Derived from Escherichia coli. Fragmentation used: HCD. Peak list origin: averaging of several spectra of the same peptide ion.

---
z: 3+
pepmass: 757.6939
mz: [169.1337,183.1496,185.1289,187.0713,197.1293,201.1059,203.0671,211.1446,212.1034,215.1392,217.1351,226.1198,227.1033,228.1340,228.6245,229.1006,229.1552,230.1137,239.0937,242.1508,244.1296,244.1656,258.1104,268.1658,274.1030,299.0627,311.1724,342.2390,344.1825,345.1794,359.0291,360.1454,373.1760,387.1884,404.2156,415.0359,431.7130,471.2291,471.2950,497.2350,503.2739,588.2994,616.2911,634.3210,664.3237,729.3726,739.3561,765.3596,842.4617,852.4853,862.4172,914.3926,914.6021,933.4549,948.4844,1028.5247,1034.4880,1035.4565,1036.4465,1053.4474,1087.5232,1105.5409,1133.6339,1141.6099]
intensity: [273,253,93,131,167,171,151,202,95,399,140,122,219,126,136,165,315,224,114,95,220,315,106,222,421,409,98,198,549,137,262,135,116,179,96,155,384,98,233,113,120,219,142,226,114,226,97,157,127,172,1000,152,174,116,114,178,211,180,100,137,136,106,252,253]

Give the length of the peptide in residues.
It has 21 residues.

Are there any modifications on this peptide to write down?
Nope.

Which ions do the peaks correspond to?
* 404.2156 = y3
* 503.2739 = y4
* 634.3210 = y5
* 765.3596 = y6
* 862.4172 = y7
* 431.7130 = y7++
* 933.4549 = y8
* 1034.4880 = y9
* 1105.5409 = y10
* 187.0713 = b2
* 1053.4474 = b10
* 387.1884 = y3-NH3
* 1087.5232 = y10-H2O
* 497.2350 = b6-H2O
* 1035.4565 = b10-H2O
* 226.1198 = ATA-H2O internal
* 244.1296 = ATA internal
* 360.1454 = PMM internal
* 1036.4465 = b10-H2O M+1

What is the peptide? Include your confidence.
1) ADGGTLFFDELATAPMMVQEK (99%)

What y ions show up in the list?
y3, y4, y5, y6, y7, y8, y9 and y10.